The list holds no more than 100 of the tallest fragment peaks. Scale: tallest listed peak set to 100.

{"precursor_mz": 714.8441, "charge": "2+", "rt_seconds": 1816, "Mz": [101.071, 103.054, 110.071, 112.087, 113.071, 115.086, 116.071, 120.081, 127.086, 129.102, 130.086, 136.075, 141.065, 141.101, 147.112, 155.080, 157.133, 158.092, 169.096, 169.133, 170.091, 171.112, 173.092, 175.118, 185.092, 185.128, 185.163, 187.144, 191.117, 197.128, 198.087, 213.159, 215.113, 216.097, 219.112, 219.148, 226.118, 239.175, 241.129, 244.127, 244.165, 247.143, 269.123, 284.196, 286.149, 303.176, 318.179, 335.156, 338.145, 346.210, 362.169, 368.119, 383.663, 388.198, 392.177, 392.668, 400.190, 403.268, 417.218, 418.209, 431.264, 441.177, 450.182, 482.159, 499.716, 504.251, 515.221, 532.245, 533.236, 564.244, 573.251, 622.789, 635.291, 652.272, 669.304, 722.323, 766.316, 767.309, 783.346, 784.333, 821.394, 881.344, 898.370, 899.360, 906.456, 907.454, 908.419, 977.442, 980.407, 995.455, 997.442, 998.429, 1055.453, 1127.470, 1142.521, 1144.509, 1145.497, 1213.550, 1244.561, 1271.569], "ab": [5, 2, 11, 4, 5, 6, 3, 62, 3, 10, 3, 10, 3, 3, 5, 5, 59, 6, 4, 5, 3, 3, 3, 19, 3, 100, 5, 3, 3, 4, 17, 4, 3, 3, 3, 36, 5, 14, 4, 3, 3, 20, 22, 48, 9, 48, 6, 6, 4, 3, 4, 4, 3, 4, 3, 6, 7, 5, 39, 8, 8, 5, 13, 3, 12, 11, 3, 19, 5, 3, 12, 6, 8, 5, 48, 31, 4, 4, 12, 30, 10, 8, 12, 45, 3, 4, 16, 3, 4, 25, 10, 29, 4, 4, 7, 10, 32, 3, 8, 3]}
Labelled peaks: 175.118 = y(1); 303.176 = y(2); 417.218 = y(3); 532.245 = y(4); 669.304 = y(5); 784.333 = y(6); 392.668 = y(6) 2+; 899.360 = y(7); 450.182 = y(7) 2+; 998.429 = y(8); 499.716 = y(8) 2+; 1145.497 = y(9); 573.251 = y(9) 2+; 1244.561 = y(10); 622.789 = y(10) 2+; 185.128 = b(2); 284.196 = b(3); 431.264 = b(4); 158.092 = y(1)-NH3; 286.149 = y(2)-NH3; 400.190 = y(3)-NH3; 515.221 = y(4)-NH3; 652.272 = y(5)-NH3; 766.316 = y(6)-H2O; 767.309 = y(6)-NH3; 383.663 = y(6)-H2O 2+; 881.344 = y(7)-H2O; 441.177 = y(7)-H2O 2+; 980.407 = y(8)-H2O; 564.244 = y(9)-H2O 2+; 157.133 = a(2); 403.268 = a(4); 185.163 = LV-CO internal; 213.159 = LV internal; 219.148 = VF-CO internal; 247.143 = VF internal; 346.210 = VFV internal; 362.169 = FVD internal; 368.119 = DN(deam)H internal; 482.159 = N(deam)HDN internal; 101.071 = Q immonium; 110.071 = H immonium; 112.087 = R-NH3 immonium; 120.081 = F immonium
Likeliest peptide: ALVFVDN(deam)HDNQR - 99%
Modified residues: deamidation on N7
Formula: C61H93N19O21
Theoretical neutral mass: 1427.6793 Da
Bonds covered: 10 of 11
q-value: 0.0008
Precursor neutral mass: 1427.674 Da
Stretches of unproven order: A1-L2

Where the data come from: Organisms in this study: Mycobacterium tuberculosis and Homo sapiens. Conditions of this sample: extract: FASP tryptic digest. Peptides were produced with trypsin as the protease. Instrument: Q Exactive (fragmentation by HCD).